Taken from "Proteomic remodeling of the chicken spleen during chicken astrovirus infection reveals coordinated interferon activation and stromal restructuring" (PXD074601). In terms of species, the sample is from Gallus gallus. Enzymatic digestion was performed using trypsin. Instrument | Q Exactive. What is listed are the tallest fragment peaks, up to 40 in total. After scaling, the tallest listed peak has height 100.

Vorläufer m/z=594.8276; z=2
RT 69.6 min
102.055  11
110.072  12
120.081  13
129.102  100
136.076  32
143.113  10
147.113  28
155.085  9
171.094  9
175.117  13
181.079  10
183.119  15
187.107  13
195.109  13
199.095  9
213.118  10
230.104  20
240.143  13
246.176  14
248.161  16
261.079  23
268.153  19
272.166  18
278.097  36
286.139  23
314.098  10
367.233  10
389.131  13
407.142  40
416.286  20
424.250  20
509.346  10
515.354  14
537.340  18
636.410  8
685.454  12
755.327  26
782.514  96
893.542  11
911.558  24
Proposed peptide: C[+45.9877]KEPGIVGIVK
Est. probability: 99%
Calculated monoisotopic mass: 1187.6406 Da
Matched intensity: 53%
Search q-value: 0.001
Assigned peaks: {"y1-H2O": 129.102, "y8": 782.514, "b3": 407.142, "b2": 278.097, "y1": 147.113, "y9": 911.558, "y4": 416.286, "internal PGIVGI": 537.340, "y5": 515.354, "b3-H2O": 389.131, "y7": 685.454, "y9-H2O": 893.542, "immonium E": 102.055, "internal PGIV": 367.233}